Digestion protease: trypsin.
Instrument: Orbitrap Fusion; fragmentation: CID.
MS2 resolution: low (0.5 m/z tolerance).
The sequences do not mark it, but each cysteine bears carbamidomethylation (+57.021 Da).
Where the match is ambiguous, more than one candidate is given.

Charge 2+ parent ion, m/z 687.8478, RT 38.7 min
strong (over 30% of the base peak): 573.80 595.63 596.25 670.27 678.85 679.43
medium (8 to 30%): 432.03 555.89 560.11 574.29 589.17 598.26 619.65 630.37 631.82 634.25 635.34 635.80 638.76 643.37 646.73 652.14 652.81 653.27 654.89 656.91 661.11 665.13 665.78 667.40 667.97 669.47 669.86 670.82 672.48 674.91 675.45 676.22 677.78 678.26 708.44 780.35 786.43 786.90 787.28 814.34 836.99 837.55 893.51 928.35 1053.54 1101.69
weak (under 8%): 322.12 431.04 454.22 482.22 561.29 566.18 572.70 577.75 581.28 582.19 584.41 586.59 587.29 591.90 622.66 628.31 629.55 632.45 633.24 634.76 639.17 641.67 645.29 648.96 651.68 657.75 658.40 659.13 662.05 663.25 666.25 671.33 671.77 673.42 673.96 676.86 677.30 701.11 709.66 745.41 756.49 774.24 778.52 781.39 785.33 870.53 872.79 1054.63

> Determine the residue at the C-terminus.
K (lysine).

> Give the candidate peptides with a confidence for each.
ALHCLLTMSNSK [99%]

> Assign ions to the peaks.
667.40 (y6) | 780.35 (y7) | 893.51 (y8) | 1053.54 (y9) | 596.25 (y10^2) | 322.12 (b3) | 482.22 (b4) | 708.44 (b6) | 454.22 (a4) | 678.85 (p-H2O^2) | 1054.63 (y9 isotope)

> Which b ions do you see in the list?
b3, b4 and b6.

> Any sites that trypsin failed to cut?
None were missed.

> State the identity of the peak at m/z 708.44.
The peak at m/z 708.44 belongs to b6, i.e. the first 6 residues (ALHCLL), charge 1+.